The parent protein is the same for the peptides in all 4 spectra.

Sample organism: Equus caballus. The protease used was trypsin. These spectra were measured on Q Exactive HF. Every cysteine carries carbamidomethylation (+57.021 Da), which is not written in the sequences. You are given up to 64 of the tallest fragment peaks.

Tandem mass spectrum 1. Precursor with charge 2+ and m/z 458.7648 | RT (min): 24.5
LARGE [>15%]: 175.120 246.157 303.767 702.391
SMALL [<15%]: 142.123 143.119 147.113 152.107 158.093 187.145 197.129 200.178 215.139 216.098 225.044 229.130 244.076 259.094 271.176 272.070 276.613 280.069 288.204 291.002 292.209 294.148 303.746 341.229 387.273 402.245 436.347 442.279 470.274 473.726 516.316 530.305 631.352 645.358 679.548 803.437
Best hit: LTATQNLR
Assignment confidence: 99%
Ion assignments: 158.093 -> y1-NH3 | 175.120 -> y1 | 187.145 -> a2 | 197.129 -> b2-H2O | 215.139 -> b2 | 271.176 -> y2-NH3 | 288.204 -> y2 | 402.245 -> y3 | 530.305 -> y4 | 631.352 -> y5 | 702.391 -> y6 | 803.437 -> y7

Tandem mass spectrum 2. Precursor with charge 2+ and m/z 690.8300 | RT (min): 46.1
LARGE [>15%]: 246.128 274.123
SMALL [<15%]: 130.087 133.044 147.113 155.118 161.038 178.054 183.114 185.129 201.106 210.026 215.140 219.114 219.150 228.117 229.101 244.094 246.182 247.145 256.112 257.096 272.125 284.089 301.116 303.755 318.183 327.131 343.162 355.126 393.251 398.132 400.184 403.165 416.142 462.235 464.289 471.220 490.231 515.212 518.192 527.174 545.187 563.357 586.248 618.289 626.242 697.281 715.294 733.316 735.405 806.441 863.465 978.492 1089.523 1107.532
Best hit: CLEN[Deamidated]GAGDVAFVK
Assignment confidence: 99%
Ion assignments: 130.087 -> y1-NH3 | 133.044 -> a1 | 147.113 -> y1 | 219.114 -> AF internal | 219.150 -> FV-CO internal | 244.094 -> N[Deamidated]GA internal | 246.128 -> a2 | 246.182 -> y2 | 247.145 -> FV internal | 256.112 -> b2-H2O | 272.125 -> GDV internal | 274.123 -> b2 | 301.116 -> N[Deamidated]GAG internal | 318.183 -> VAF internal | 343.162 -> AGDV internal | 393.251 -> y3 | 403.165 -> b3 | 464.289 -> y4 | 518.192 -> b4 | 563.357 -> y5 | 735.405 -> y7 | 806.441 -> y8 | 863.465 -> y9 | 978.492 -> y10 | 1089.523 -> y11-H2O | 1107.532 -> y11

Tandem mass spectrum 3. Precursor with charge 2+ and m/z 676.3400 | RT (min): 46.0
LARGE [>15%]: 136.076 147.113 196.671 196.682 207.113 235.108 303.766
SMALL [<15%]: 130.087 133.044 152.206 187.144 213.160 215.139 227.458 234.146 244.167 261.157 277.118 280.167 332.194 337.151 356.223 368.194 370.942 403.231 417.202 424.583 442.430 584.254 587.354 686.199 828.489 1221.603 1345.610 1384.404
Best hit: SFECIQAIAANK
Assignment confidence: 99%
Ion assignments: 130.087 -> y1-NH3 | 133.044 -> immonium C(cam) | 147.113 -> y1 | 207.113 -> a2 | 235.108 -> b2 | 261.157 -> y2 | 277.118 -> FE internal | 332.194 -> y3 | 403.231 -> y4 | 587.354 -> y6 | 828.489 -> y8

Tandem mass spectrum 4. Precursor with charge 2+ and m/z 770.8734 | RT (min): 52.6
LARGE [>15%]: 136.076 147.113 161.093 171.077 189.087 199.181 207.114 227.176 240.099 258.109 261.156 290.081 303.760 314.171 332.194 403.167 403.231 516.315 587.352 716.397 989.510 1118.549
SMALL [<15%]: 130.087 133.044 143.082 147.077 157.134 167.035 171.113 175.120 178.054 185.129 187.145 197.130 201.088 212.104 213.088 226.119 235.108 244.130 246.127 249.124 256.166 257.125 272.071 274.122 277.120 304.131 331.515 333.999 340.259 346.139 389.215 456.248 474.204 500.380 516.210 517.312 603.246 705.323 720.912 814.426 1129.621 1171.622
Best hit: TSSFECIQ[Deamidated]AIAANK
Assignment confidence: 99%
Ion assignments: 130.087 -> y1-NH3 | 133.044 -> immonium C(cam) | 143.082 -> AA internal | 147.113 -> y1 | 157.134 -> AI-CO internal | 161.093 -> a2 | 171.077 -> b2-H2O | 185.129 -> AI internal | 189.087 -> b2 | 201.088 -> Q[Deamidated]A internal | 207.114 -> SF-CO internal | 235.108 -> SF internal | 244.130 -> y2-NH3 | 246.127 -> CI-CO internal | 249.124 -> FE-CO internal | 256.166 -> AIA internal | 257.125 -> AAN internal | 258.109 -> b3-H2O | 261.156 -> y2 | 272.071 -> EC-H2O internal | 274.122 -> CI internal | 277.120 -> FE internal | 290.081 -> EC internal | 314.171 -> IQ[Deamidated]A internal | 332.194 -> y3 | 403.167 -> ECI internal | 403.231 -> y4 | 474.204 -> CIQ[Deamidated]A internal | 516.315 -> y5 | 587.352 -> y6 | 716.397 -> y7 | 989.510 -> y9 | 1118.549 -> y10

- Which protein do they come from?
  Lactotransferrin (LTF, O77811).

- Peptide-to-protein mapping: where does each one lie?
  TSSFECIQAIAANK (46-59), SFECIQAIAANK (48-59), CLENGAGDVAFVK (204-216), LTATQNLR (331-338).

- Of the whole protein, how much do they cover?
  35 of the 695 residues, or 5%.